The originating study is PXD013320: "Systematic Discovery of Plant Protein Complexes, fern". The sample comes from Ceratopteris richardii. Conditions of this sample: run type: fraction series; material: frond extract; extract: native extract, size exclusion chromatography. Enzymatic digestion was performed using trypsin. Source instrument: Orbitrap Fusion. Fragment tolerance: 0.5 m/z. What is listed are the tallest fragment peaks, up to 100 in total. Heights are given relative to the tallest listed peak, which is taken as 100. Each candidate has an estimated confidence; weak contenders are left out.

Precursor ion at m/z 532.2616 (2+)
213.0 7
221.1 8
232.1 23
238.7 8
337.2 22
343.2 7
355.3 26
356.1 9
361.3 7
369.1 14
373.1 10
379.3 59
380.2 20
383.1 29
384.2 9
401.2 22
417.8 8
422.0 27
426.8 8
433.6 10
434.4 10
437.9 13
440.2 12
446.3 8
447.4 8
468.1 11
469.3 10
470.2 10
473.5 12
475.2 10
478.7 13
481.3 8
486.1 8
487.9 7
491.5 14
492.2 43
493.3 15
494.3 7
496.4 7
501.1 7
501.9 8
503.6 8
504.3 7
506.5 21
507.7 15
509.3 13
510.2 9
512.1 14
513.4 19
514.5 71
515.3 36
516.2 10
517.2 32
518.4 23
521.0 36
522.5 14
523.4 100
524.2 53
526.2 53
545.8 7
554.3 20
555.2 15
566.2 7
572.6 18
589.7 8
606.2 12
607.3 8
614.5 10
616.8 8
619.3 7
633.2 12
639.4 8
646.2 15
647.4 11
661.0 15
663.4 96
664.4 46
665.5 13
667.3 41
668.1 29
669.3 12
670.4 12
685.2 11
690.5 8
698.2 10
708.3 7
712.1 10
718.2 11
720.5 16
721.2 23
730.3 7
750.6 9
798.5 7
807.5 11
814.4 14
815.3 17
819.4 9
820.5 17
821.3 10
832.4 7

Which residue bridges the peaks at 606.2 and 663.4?
The two peaks differ by 57.2; this matches glycine (G), residue mass 57.0.

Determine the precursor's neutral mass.
First m/z − 1.00728, then × 2: 1062.509 Da.

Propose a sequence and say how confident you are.
EDGVGNIFGR - almost certain

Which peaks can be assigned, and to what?
y2	232.1
y3-H2O	361.3
y3	379.3
y3 isotope	380.2
b4-H2O	383.1
b4-H2O isotope	384.2
b4	401.2
b5-H2O	440.2
y4	492.2
y4 isotope	493.3
prec-H2O++	523.4
b6-H2O	554.3
y5	606.2
y6	663.4
y6 isotope	664.4
b7-H2O	667.3
b8-H2O	814.4
y8	819.4
b8	832.4

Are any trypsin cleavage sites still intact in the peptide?
Missed sites: 0.

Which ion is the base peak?
Assignment for m/z 523.4: prec-H2O++, i.e. the whole peptide after loss of water.

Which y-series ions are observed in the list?
y2, y3, y4, y5, y6 and y8.